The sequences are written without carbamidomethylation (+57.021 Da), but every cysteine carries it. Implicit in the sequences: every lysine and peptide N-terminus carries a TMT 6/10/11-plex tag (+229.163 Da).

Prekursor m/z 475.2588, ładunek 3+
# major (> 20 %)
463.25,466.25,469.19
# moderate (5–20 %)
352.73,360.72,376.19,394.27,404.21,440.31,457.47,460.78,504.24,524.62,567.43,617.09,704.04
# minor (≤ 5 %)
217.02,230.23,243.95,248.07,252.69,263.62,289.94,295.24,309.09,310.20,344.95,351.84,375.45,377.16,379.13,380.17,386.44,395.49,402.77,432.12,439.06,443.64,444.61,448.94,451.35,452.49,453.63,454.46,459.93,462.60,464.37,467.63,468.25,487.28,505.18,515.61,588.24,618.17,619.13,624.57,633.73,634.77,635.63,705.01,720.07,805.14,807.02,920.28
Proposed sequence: QCVSTDQK
P(correct): 0.99
Formula: C53[13C]8H104N14[15N]2O20S
Mass error: +0.2 ppm
Explained intensity: 35%
Cleavages seen: 6 of 7
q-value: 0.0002
Peak identities: 252.69 -> y2^2; 310.20 -> y3^2; 352.73 -> b4^2; 360.72 -> y4^2; 376.19 -> y1; 377.16 -> y1 isotope; 394.27 -> b5-H2O^2; 404.21 -> y5^2; 453.63 -> y6^2; 460.78 -> b6^2; 469.19 -> precursor-H2O^3; 504.24 -> y2; 505.18 -> y2 isotope; 617.09 -> b3; 618.17 -> b3 isotope; 619.13 -> y3; 704.04 -> b4; 705.01 -> b4 isotope; 805.14 -> b5

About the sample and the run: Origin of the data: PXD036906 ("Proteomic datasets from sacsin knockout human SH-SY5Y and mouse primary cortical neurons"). Organism(s): Mus musculus. Enzymatic digestion was performed using trypsin. Fragmentation by CID. MS2 resolution: low (0.5 m/z tolerance).